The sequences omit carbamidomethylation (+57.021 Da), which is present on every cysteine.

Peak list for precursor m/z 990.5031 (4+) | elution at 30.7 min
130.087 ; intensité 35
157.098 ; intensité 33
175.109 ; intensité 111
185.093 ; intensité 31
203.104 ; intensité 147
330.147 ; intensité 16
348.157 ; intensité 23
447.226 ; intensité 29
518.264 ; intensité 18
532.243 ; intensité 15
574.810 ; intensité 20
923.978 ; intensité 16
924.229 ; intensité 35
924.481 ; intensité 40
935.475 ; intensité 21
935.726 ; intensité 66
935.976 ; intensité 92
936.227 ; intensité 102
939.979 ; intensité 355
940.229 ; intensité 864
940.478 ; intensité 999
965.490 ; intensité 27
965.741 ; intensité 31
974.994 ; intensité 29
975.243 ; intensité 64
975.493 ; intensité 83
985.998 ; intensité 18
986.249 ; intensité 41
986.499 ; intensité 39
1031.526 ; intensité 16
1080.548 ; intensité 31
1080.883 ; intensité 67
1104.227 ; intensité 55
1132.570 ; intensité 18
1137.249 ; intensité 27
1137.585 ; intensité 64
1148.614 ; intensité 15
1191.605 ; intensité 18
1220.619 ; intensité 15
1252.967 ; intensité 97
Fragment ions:
y10	1148.614
y10++	574.810
y17++	975.493
y21++	1132.570
y28+++	1031.526
y29+++	1080.548
y30+++	1104.227
y31+++	1137.249
y32+++	1191.605
y33+++	1220.619
y34+++	1252.967
y34++++	939.979
b2	203.104
b2-H2O	185.093
b5-H2O	532.243
a2	175.109
prec-H2O++++	985.998
prec-NH3++++	986.249
y34++++ 13C	940.229
y34++++ 13C2	940.478
prec-NH3++++ 13C	986.499
y29+++ 13C	1080.883
y31+++ 13C	1137.585
Match: TTPSYVAFTDTERLIGDAAKNQVAM(+15.99)NPTNTVFDAKR
Estimated probability: 0.90
Mods: oxidation on M25
Formula: C171H272N48O58S
Explained intensity: 82%
Source protein: Heat shock cognate 71 kDa protein (HSPA8, P11142)
Organism: Homo sapiens
Precursor neutral mass: 3957.983 Da
Order not shown by the fragments: T9-I15, G16-A19, K20-N26, P27-R36

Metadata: The sample comes from Homo sapiens. The sample: clinical group: histologically normal; time: fetal; material: ovary; extract: basic reversed-phase peptide fractionation; method: basic reversed-phase fractionation, LTQ Orbitrap Velos; fraction: 13. Proteins were subjected to digestion with trypsin. Fragmented using HCD.